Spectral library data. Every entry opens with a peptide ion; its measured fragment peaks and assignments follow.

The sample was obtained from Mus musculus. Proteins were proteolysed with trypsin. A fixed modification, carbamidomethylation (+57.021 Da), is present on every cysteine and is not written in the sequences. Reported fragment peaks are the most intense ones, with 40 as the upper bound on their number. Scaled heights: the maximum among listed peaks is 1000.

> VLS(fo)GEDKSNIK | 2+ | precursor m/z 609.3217
110.071: 64
120.081: 112
129.102: 402 (y1-H2O)
130.086: 137 (y1-NH3)
136.075: 77
147.113: 415 (y1)
175.119: 191
185.164: 405 (a2)
213.159: 129 (b2)
226.118: 63
233.164: 353
244.129: 60
261.159: 318
262.139: 331
279.145: 38
313.150: 63 (int. DKS-H2O)
326.112: 139
331.161: 106 (int. DKS)
348.192: 64
349.171: 1000
350.134: 53
425.181: 123
445.205: 58 (int. DKSN)
461.271: 67 (y4)
463.217: 136
478.228: 46
494.238: 66 (y9-H2O^2)
496.238: 318 (b5-H2O)
503.243: 61 (y9^2)
536.787: 68
559.787: 139 (y10^2)
589.367: 63 (y5)
591.312: 170
601.312: 53
704.397: 47 (y6)
796.363: 46
890.451: 65 (y8)
987.472: 128 (y9-H2O)
1005.482: 260 (y9)
1118.568: 55 (y10)
Reliability: 90%

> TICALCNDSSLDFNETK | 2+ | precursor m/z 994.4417
129.102: 234 (y1-H2O)
133.043: 660 (Imm-C(cam))
147.113: 264 (y1)
159.091: 272
186.087: 272
187.144: 1000 (a2)
204.080: 297 (int. CA-CO)
215.139: 474 (b2)
232.075: 701 (int. CA)
242.077: 344
248.161: 331 (y2)
284.160: 200
315.132: 188
333.085: 312
345.159: 584 (int. ICA)
355.197: 345
375.169: 470 (b3)
377.202: 176 (y3)
428.196: 315 (b4-H2O)
446.207: 466 (b4)
483.182: 151
491.247: 304 (y4)
500.209: 368
513.266: 634
638.313: 490 (y5)
753.340: 439 (y6)
866.427: 188 (y7)
953.462: 232 (y8)
985.975: 232
1040.492: 542 (y9)
1155.522: 513 (y10)
1268.614: 214
1269.568: 368 (y11)
1375.681: 245
1412.574: 156 (y12-NH3)
1429.597: 539 (y12)
1454.689: 196
1508.686: 204
1542.681: 196 (y13)
1614.717: 160
Reliability: 99%